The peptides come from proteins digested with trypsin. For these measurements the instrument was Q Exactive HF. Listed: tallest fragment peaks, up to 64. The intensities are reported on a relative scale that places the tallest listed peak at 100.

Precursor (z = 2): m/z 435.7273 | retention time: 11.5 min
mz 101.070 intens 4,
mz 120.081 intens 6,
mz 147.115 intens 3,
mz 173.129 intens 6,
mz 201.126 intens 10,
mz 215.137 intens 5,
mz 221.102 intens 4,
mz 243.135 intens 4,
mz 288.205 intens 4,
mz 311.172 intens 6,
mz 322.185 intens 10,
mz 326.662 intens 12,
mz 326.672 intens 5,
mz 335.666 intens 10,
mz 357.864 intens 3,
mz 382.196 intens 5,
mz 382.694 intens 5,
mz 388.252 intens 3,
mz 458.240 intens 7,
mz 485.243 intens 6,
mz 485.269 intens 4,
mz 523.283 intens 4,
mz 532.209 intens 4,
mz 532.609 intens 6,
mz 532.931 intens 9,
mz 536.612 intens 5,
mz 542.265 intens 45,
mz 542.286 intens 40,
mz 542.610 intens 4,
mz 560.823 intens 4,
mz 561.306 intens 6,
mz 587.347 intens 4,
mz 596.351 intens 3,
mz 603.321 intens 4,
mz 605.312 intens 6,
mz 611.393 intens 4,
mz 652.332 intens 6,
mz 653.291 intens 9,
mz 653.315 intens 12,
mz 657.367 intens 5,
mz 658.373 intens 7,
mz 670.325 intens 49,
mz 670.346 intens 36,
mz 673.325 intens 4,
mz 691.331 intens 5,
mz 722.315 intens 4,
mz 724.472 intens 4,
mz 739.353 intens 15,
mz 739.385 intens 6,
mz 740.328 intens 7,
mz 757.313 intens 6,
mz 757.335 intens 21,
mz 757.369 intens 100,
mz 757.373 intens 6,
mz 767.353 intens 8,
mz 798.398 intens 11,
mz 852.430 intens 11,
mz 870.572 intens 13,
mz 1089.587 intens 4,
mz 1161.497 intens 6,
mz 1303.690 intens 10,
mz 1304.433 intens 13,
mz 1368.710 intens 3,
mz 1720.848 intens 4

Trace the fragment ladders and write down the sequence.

The precursor m/z of 435.7273 at charge 2+ translates to a neutral mass of 869.440 Da.

The y-ion series, read from the C-terminus, with a start of 19.018 (water plus a proton):
y2 322.185: +303.167 = possibly F + R (order not shown)
y3 485.243: +163.058 = Y
y4 542.265: +57.022 = G
y5 670.325: +128.060 = Q
y6 757.369: +87.044 = S
What is left from the last y ion to MH+: 113.08 = L/I

Result: LSQGY(303.167 Da), incomplete where a mass is shown. L = Leu or Ile.

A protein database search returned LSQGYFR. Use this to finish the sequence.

Gap 303.167 -> FR (303.170)
Calculated mass 869.440 Da; observed 869.440 Da.

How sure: good
Fragment matches: 101.070 (immonium Q) | 120.081 (immonium F) | 173.129 (a2) | 201.126 (b2) | 311.172 (b3-H2O) | 322.185 (y2) | 335.666 (y5^2) | 485.243 (y3) | 542.265 (y4) | 653.315 (y5-NH3) | 670.325 (y5) | 739.353 (y6-H2O) | 740.328 (y6-NH3) | 757.369 (y6)